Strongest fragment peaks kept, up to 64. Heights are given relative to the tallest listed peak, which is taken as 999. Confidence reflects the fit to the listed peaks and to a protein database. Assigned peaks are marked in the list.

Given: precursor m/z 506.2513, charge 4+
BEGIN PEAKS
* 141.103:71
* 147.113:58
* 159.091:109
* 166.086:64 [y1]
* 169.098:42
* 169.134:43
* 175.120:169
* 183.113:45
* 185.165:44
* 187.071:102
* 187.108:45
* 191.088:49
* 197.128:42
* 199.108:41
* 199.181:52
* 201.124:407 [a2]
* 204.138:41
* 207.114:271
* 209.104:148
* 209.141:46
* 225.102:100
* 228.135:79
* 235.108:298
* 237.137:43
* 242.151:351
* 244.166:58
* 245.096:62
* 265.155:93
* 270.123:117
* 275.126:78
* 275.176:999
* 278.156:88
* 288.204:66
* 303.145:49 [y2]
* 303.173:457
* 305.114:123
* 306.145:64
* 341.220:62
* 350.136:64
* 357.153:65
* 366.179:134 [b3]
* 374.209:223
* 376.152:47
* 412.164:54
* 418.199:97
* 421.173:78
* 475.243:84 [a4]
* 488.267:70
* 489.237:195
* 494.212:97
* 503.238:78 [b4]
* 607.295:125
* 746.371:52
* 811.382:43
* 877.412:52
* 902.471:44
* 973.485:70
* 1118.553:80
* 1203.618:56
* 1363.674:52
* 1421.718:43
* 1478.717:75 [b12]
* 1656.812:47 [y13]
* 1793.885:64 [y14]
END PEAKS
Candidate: DIHHVSEFDRLEIQHF - about even, 60%
Neutral mass: 2020.976 Da

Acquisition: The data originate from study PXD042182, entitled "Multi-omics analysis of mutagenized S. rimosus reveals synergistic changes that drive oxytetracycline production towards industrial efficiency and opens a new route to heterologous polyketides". The sample was prepared from Streptomyces rimosus subsp. rimosus. Experimental condition: material: cells. Protein digestion was performed with trypsin. Mass spectrometer: Q Exactive HF. Processing: isotope clusters collapsed and converted to charge 1; other peaks left as measured.